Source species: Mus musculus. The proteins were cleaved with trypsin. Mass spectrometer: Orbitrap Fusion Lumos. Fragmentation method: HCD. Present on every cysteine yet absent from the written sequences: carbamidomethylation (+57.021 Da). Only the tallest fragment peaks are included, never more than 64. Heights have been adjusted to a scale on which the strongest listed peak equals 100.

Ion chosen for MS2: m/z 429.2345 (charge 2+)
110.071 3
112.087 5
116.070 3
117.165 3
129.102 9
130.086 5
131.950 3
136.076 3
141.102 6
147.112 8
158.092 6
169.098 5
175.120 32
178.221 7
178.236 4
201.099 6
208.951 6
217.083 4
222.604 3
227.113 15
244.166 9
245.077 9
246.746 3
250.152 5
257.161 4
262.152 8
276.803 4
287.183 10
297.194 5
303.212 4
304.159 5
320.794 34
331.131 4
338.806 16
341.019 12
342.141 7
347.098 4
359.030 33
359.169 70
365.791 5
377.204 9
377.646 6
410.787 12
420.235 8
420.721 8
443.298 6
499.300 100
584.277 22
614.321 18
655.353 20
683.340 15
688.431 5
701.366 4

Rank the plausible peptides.
SRDPGAVR - good

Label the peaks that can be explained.
mz,ion
112.087,immonium R-NH3
158.092,y1-NH3
175.120,y1
227.113,b2-NH3
250.152,y5²⁺
257.161,y2-NH3
342.141,b3-NH3
359.169,b3
377.204,y7-NH3²⁺
420.235,precursor-H2O²⁺
420.721,precursor-NH3²⁺
499.300,y5
584.277,b6
614.321,y6
655.353,a7
683.340,b7